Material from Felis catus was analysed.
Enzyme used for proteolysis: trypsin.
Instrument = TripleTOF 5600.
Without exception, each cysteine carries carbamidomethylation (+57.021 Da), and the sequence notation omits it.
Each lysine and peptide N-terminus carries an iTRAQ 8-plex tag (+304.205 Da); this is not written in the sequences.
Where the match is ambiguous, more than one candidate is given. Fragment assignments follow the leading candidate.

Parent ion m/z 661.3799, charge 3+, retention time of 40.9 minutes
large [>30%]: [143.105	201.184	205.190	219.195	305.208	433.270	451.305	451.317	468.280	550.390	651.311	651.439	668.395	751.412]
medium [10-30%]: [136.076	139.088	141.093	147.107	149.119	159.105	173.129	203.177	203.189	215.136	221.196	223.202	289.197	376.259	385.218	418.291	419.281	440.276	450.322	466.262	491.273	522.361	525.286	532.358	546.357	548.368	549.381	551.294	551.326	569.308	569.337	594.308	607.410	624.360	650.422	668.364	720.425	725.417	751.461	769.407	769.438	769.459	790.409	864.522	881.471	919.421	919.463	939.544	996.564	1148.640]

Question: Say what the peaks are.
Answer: 451.317 y(1), 550.390 y(2), 651.439 y(3), 468.280 b(1), 668.395 b(3), 769.438 b(4), 939.544 b(6), 996.564 b(7), 864.522 b(5)-H2O, 440.276 a(1), 136.076 Imm-Y

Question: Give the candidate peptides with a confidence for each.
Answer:
1) YTVTLGGTSFTVK [firm]

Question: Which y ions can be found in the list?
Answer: y1, y2 and y3.

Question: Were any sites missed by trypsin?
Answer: No missed sites.

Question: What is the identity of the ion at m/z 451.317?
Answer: The peak at m/z 451.317 comes from y(1), that is, the last residue (K), charge 1+.

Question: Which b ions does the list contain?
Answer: b1, b3, b4, b6 and b7.